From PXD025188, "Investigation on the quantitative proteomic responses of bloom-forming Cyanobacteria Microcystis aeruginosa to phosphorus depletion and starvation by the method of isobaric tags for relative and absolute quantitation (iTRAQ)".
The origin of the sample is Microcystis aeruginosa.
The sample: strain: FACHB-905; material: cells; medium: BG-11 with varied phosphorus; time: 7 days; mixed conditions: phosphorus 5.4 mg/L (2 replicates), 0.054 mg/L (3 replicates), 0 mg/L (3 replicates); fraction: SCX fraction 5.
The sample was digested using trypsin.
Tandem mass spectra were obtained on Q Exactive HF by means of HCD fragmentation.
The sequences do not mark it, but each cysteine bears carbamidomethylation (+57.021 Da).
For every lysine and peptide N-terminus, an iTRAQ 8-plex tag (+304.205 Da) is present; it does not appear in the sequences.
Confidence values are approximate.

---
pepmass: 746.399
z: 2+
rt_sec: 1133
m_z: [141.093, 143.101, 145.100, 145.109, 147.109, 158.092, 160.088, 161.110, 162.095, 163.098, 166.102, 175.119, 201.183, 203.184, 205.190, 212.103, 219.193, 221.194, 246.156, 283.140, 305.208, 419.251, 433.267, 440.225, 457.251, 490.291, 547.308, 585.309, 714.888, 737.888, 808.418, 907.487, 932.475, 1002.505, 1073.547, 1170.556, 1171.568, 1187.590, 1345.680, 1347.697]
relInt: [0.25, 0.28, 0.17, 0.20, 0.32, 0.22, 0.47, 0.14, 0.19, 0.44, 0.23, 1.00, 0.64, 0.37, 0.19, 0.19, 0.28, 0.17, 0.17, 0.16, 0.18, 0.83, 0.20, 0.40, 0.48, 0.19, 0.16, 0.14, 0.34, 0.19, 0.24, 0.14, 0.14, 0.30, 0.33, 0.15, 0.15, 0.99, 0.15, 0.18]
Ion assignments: 175.119 (y1) | 246.156 (y2) | 457.251 (y4) | 585.309 (y5) | 1002.505 (y9) | 1073.547 (y10) | 419.251 (b1) | 490.291 (b2) | 547.308 (b3) | 808.418 (b5) | 907.487 (b6) | 158.092 (y1-NH3) | 440.225 (y4-NH3) | 737.888 (precursor-NH3^2) | 212.103 (int. PN) | 283.140 (int. PNA)
Likeliest peptide: NAGFNVQPNAR (99%)
Modifications: only the fixed ones
Chemical formula: C57[13C]7H102N21[15N]O19
Calculated monoisotopic mass: 1490.7897 Da
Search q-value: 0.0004
Organism: Microcystis aeruginosa
Precursor neutral mass: 1490.783 Da